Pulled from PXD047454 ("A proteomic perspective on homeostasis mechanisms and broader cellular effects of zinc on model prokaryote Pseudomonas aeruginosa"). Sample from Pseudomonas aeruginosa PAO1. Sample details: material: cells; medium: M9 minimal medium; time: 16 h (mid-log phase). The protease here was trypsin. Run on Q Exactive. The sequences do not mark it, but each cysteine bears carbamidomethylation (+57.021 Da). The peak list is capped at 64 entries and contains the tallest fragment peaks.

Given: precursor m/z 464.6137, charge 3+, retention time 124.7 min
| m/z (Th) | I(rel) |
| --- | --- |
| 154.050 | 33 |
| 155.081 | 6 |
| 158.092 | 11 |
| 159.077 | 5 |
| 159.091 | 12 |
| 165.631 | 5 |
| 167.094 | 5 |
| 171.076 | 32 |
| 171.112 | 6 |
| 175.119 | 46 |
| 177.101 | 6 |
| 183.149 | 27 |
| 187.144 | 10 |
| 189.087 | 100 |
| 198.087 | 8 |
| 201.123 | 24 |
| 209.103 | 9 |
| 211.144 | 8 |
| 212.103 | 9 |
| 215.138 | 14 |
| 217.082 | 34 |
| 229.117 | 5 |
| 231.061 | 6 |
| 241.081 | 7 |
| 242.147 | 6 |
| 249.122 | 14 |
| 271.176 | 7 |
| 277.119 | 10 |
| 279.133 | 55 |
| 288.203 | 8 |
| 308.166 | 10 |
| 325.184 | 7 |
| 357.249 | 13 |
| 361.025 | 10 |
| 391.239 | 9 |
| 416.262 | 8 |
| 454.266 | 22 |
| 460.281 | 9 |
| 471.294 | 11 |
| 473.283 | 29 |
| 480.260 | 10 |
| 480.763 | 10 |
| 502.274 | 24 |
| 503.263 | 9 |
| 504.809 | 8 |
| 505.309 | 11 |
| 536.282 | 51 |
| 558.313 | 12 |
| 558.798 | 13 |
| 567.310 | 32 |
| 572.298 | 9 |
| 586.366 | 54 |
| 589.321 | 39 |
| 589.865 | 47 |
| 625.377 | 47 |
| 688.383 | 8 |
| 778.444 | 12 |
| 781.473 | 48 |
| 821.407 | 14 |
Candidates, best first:
1. AAAGLARPPLWIR	high
Modified residues: none; Chemical formula: C65H106N20O14; Calculated mass: 1390.8197 Da; Intensity explained: 22%; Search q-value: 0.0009; Taxon: Pseudomonas aeruginosa; Measured neutral mass: 1390.819 Da; Stretches of unproven order: G4-L5, A6-R7, P8-W11
Ions assigned:
* 175.12 = y(1)+
* 288.20 = y(2)+
* 781.47 = y(6)+
* 391.24 = y(6)++
* 504.81 = y(8)++
* 589.87 = y(10)++
* 625.38 = y(11)++
* 158.09 = y(1)-NH3+
* 271.18 = y(2)-NH3+
* 159.09 = imm(W)